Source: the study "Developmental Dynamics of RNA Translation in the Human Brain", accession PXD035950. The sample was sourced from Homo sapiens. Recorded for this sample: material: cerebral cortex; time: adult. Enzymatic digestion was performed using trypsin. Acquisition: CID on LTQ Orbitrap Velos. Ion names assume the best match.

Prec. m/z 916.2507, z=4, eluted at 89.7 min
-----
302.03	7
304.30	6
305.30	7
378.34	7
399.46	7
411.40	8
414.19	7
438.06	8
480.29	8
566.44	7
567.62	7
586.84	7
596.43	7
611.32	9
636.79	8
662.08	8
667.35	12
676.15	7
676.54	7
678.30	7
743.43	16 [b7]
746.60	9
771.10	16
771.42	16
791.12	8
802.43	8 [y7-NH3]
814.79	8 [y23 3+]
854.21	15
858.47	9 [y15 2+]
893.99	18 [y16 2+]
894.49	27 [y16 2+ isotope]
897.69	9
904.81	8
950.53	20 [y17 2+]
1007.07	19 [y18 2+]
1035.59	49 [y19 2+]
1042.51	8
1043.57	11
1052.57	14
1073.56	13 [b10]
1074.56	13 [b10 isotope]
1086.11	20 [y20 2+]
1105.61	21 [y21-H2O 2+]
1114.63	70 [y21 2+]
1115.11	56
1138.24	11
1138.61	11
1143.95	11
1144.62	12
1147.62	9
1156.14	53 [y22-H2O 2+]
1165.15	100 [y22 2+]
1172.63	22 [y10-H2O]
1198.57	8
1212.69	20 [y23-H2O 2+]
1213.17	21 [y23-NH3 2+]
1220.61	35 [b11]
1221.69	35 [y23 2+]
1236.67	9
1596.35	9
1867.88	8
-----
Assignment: TLTSLNIESNFITGTGILALVEALKENDTLTEIK [90%]
Error: +0.6 ppm; Explained intensity: 59%; Bond coverage: 11 of 33; From protein: Tropomodulin-2 (TMOD2, Q9NZR1); Protein positions: 255-288; Taxon: Homo sapiens